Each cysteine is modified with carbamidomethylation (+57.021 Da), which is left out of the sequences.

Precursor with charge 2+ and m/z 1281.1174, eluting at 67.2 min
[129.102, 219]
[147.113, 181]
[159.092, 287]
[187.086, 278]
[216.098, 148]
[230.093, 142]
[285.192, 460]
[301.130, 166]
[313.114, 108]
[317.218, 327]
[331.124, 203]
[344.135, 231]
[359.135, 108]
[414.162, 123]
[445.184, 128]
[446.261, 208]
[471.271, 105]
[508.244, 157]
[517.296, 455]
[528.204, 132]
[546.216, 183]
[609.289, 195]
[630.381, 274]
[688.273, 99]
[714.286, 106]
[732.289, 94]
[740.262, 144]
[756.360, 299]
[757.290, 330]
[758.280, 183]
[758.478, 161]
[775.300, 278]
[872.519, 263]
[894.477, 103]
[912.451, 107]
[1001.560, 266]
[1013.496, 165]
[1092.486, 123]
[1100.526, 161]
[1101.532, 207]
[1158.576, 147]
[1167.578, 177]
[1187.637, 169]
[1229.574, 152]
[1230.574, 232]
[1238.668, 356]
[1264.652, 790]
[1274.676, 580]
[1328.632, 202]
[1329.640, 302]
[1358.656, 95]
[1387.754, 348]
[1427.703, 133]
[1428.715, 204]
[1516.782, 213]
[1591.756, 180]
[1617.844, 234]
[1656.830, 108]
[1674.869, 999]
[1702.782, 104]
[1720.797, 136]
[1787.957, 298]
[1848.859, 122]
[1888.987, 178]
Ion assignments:
m/z 147.113: y1+
m/z 317.218: y3+
m/z 446.261: y4+
m/z 517.296: y5+
m/z 630.381: y6+
m/z 758.478: y7+
m/z 872.519: y8+
m/z 1001.560: y9+
m/z 1187.637: y10+
m/z 1274.676: y11+
m/z 1387.754: y12+
m/z 1516.782: y13+
m/z 1617.844: y14+
m/z 1674.869: y15+
m/z 1787.957: y16+
m/z 894.477: y16++
m/z 1888.987: y17+
m/z 129.102: y1-H2O+
m/z 1158.576: y21-NH3++
m/z 216.098: int NT
m/z 313.114: int NTD-H2O
m/z 331.124: int NTD
m/z 159.092: immonium W
Peptide call: [Acetyl]-WNTDNTLGTEISWENKLAEGLK
Probability: 90%
Elemental formula: C113H173N29O39 | Share of listed intensity explained: 44% | Protein: Non-selective voltage-gated ion channel VDAC3 (VDAC3, Q9Y277) | Position in protein: 75-96 | Protein's organism: Homo sapiens

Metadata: The sample comes from Homo sapiens. Recorded for this sample: clinical group: histologically normal; time: fetal; material: testis; extract: basic reversed-phase peptide fractionation; method: basic reversed-phase fractionation, LTQ Orbitrap Elite; fraction: 11. Protease: trypsin. Precursors were fragmented using HCD.